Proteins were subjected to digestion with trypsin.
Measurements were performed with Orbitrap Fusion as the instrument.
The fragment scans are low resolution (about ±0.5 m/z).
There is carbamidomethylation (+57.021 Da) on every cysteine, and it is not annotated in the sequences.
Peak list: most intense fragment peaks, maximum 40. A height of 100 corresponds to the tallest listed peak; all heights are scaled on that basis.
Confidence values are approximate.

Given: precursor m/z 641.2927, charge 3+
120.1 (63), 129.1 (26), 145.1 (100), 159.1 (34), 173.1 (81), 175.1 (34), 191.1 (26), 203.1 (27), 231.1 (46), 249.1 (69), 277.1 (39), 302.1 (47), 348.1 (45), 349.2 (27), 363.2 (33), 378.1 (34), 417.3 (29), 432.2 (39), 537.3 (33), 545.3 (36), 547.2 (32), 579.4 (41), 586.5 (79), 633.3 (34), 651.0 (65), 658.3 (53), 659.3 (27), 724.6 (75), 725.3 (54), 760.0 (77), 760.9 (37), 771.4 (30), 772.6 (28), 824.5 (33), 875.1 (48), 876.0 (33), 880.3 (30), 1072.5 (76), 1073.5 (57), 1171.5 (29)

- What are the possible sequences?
  [Gln->pyro-Glu]-QHEPIHMWDAFDGSLR, 99%

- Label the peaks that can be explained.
  175.1 = y1 +R | 432.2 = y4 +GSL | 547.2 = y5 +D | 880.3 = y8 +DAF | 724.6 = y12++ | 249.1 = b2 +[Gln->pyro-Glu]-QH | 378.1 = b3 +E | 725.3 = b6 +PIH | 363.2 = b6++ | 579.4 = b9++ +MWD | 231.1 = b2-H2O | 120.1 = imm(F) | 159.1 = imm(W)